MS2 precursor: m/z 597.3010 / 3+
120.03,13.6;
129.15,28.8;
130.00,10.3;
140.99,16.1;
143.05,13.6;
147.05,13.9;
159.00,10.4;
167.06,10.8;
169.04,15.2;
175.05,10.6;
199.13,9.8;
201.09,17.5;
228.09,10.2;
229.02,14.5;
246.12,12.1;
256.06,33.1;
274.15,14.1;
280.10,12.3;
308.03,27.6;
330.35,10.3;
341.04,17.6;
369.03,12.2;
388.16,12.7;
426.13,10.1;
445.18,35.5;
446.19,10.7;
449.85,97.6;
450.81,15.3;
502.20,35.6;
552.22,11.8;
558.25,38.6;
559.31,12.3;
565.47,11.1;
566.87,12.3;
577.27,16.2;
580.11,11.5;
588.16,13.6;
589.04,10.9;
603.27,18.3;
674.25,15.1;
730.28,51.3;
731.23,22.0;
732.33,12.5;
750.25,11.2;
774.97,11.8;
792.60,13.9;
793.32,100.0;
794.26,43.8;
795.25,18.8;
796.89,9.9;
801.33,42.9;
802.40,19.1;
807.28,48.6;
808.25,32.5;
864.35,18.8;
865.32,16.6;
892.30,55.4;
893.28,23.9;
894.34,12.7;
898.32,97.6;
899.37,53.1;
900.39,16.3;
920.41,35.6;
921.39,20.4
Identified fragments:
175.05 y1
388.16 y4
445.18 y5
558.25 y6
730.28 y8
801.33 y9
898.32 y10
449.85 y10(2+)
308.03 b2
577.27 b5
793.32 b7
892.30 b8
167.06 a1
864.35 a8
446.19 y5 M+1
731.23 y8 M+1
794.26 b7 M+1
802.40 y9 M+1
893.28 b8 M+1
899.37 y10 M+1
Plausible peptides:
- H(cam)IGPDTDVPAGDIGVGGR (low, 40%)
- HIGPD(cam)TDVPAGDIGVGGR (very low, 15%)
- HIGPDTD(cam)VPAGDIGVGGR (very low, 10%)
- (cam)-HIGPDTDVPAGDIGVGGR (very low, 10%)
- something else (very low, 25%)
Localization is not certain.

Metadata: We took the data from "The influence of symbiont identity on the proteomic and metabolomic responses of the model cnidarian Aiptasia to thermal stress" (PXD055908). Sample species: Exaiptasia diaphana. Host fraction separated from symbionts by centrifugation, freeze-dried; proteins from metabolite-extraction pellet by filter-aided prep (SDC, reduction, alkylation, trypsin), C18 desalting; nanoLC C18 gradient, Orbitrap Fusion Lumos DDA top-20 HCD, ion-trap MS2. Experimental condition: material: host tissue fraction (symbionts removed). The digestion used trypsin. Instrument: Orbitrap Fusion Lumos; fragmentation: HCD. MS2 resolution: low (0.5 m/z tolerance).